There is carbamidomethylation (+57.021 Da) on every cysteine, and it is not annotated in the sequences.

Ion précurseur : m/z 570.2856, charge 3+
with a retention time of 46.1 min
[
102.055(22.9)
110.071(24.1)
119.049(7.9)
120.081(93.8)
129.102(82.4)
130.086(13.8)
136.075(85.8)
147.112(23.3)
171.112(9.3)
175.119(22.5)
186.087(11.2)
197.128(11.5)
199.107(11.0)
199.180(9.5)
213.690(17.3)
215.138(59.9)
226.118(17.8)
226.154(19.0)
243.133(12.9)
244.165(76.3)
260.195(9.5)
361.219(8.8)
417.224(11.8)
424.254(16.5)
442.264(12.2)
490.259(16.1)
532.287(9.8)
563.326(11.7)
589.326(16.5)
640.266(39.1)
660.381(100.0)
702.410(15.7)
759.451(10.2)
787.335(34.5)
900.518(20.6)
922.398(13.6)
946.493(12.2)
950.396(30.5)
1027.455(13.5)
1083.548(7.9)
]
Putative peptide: [Gln->pyro-Glu]-QRDQEFYVPYRPK, probability 99%
Modified residues: cyclisation to pyroglutamate on the N-terminus; Chemical formula: C79H113N21O22; Error: -1.1 ppm; Intensity explained: 65%; Cleavages seen: 7 of 12; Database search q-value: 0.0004; Stretches of unproven order: Q1-E5, Y10-R11
Fragment matches:
ion	m/z
y5	660.381
immonium F	120.081
immonium Y	136.075
y1-H2O	129.102
y2	244.165
b5	640.266
b6	787.335
b7	950.396
y1	147.112
immonium E	102.055
y2-H2O	226.154
y1-NH3	130.086
a7	922.398
PYR internal	417.224
y4	563.326
VP internal	197.128
y6	759.451

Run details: Organism of origin: Mus musculus. Conditions of this sample: strain: Fh1-/- clone 1 cell line; material: cells; genotype: Fh1 knockout; time: 48 hours culture; extract: RIME immunoprecipitation, on-bead tryptic digest. enzyme=trypsin. Precursors were fragmented using HCD; instrument: Q Exactive HF.